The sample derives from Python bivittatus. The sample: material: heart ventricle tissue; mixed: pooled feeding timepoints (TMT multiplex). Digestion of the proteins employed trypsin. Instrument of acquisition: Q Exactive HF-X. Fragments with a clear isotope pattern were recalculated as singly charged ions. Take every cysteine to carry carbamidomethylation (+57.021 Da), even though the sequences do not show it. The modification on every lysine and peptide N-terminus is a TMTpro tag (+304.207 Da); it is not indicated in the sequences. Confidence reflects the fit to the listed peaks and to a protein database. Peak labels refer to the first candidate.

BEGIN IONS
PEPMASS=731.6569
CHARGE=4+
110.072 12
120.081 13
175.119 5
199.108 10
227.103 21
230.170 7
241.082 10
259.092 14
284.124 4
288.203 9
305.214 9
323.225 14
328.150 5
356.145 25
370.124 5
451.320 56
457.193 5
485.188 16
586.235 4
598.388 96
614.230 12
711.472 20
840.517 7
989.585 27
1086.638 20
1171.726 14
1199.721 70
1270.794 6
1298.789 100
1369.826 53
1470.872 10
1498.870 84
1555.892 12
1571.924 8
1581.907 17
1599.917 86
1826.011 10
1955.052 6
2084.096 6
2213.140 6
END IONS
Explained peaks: 120.081: immonium F, 199.108: int(TP), 227.103: int(PE), 241.082: int(EE-H2O), 259.092: int(EE), 305.214: intact tag, 328.150: int(ETP), 356.145: int(PEE), 451.320: y1, 457.193: int(ETPE), 485.188: int(PEEE), 598.388: y2, 614.230: int(PEEEE), 711.472: y3, 840.517: y4, 989.585: b6, 1086.638: b7, 1171.726: a8, 1199.721: b8, 1270.794: a9, 1298.789: b9, 1369.826: b10, 1470.872: a11, 1498.870: b11, 1571.924: a12, 1581.907: b12-H2O, 1599.917: b12, 1826.011: b14, 1955.052: b15, 2084.096: b16, 2213.140: b17
Proposed peptides: {"RPAFVNPLVAETPEEEEIFK": "99%"}
Modifications: only the fixed ones
Formula: C122[13C]14H213N27[15N]4O39
Intensity explained: 92%
Bonds covered: 13 of 19
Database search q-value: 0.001